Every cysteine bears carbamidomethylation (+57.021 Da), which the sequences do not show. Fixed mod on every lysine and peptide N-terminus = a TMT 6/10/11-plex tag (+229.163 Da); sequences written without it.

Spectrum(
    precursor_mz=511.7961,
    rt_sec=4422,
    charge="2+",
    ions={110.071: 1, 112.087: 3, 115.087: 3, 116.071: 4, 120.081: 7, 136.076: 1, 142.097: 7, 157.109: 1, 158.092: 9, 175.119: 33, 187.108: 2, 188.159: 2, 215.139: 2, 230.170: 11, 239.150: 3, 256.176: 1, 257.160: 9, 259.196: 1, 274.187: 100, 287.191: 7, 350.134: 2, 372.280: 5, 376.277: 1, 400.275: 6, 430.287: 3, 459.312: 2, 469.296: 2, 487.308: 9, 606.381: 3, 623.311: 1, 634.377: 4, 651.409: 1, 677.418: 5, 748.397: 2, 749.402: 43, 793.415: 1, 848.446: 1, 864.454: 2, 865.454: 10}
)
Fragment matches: imm(R-NH3) at 112.087, imm(F) at 120.081, y1-H2O at 157.109, y1-NH3 at 158.092, y1 at 175.119, tag ion at 230.170, y2-H2O at 256.176, y2-NH3 at 257.160, a1 at 259.196, y2 at 274.187, b1 at 287.191, int(SFD) at 350.134, a2 at 372.280, b2 at 400.275, a3 at 459.312, b3-H2O at 469.296, b3 at 487.308, a4 at 606.381, y5 at 623.311, b4 at 634.377, b5 at 749.402
Potential peptides:
  GLSFDVR (secure)
Precursor mass error: +1.7 ppm
Cleavages seen: 6 of 6
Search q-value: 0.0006
Protein's organism: Equus caballus
Observed mass: 1021.578 Da

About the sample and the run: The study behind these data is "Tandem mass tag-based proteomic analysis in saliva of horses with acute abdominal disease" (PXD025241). Organism: Equus caballus. The sample: material: saliva; mixed conditions: acute abdominal disease and healthy horses with pooled internal standard. Digestion enzyme: trypsin. Run on Q Exactive Plus.